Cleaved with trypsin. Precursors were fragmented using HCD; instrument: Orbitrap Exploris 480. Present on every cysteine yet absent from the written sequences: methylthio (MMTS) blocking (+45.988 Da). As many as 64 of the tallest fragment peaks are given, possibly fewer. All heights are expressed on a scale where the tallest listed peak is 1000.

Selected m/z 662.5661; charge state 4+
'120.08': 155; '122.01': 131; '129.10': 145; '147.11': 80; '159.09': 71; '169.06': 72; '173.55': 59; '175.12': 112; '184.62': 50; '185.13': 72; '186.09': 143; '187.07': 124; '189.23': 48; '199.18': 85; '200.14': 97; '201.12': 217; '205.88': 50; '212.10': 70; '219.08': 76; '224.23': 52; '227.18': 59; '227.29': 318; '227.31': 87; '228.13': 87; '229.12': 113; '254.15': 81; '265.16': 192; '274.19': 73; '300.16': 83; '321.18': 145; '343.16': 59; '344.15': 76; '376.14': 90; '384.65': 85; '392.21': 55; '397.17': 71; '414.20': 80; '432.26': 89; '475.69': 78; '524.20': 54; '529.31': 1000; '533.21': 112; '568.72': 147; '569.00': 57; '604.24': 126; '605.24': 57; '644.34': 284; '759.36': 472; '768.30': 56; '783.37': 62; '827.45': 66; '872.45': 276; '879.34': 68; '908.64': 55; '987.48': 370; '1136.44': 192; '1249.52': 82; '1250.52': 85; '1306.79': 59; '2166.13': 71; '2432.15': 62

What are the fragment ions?
y_1 +R at 175.12, y_2 +V at 274.19, y_4 +SA at 432.26, y_5 +P at 529.31, y_5^2+ at 265.16, y_6 +D at 644.34, y_7 +D at 759.36, y_8 +L at 872.45, y_9 +D at 987.48, b_2 +MS at 219.08, b_5 +EGQ at 533.21, b_6 +A at 604.24, b_8 +M(+15.99)Q at 879.34, b_11 +AGE at 1136.44, b_12 +L at 1249.52, internal-EG-18 at 169.06, internal-IA at 185.13, internal-GQ at 186.09, internal-EG at 187.07, internal-LI-28 at 199.18, internal-NL-28 at 200.14, internal-LD-28 at 201.12, internal-LI at 227.18, internal-NL at 228.13, internal-LD at 229.12, internal-GEL at 300.16, internal-NLD at 343.16, internal-DLD at 344.15, internal-ANLD at 414.20, b_12 isotope at 1250.52

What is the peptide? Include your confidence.
MSEGQAM(+15.99)QAGELIANLDLDDPSAVR - 99%

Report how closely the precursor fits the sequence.
With a calculated m/z of 662.5639, the error comes to +3.3 ppm.

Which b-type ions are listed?
b2, b5, b6, b8, b11 and b12.

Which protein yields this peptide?
Acetyl-CoA carboxylase 1 (ACC1, Q38970), residues 728 to 752; number of other genes with the same peptide: 3.

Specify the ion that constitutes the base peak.
The m/z 529.31 peak is y_5, meaning the last 5 residues (PSAVR), charge 1+.